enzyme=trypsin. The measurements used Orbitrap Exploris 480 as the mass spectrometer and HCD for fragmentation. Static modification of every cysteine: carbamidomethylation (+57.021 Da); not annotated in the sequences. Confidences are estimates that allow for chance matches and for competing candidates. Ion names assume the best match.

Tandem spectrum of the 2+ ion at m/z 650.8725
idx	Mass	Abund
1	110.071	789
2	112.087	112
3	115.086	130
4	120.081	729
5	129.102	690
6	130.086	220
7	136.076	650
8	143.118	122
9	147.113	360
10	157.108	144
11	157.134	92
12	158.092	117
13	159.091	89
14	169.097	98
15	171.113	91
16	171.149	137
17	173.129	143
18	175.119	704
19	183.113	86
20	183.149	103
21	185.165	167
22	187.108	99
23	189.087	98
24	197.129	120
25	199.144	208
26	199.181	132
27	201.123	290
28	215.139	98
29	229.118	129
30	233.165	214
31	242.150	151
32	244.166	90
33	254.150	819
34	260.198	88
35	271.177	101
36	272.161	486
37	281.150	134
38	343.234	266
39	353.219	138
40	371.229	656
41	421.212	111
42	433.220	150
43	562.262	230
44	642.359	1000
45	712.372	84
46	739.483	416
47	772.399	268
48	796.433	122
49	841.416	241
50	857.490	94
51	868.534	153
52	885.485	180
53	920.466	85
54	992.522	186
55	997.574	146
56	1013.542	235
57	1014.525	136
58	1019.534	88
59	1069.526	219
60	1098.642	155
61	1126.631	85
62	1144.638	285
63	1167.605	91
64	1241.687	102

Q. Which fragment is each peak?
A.
- 175.119: y1
- 739.483: y6
- 868.534: y7
- 997.574: y8
- 1144.638: y9
- 433.220: b3
- 562.262: b4
- 772.399: b6
- 885.485: b7
- 1013.542: b8
- 1126.631: b9
- 157.108: y1-H2O
- 158.092: y1-NH3
- 271.177: y2-NH3
- 857.490: a7
- 642.359: parent-NH3++
- 112.087: Imm-R-NH3
- 120.081: Imm-F

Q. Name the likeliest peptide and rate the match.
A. RFEEPILQIR [firm, 99%]

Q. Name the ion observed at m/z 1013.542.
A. m/z: 1013.542 | Ion: b8 | Description: the first 8 residues (RFEEPILQ), charge 1+

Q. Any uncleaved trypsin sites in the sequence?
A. Missed cleavage count: 1; located after R1.

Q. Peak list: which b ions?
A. b3, b4, b6, b7, b8 and b9.

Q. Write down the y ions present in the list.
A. y1, y6, y7, y8 and y9.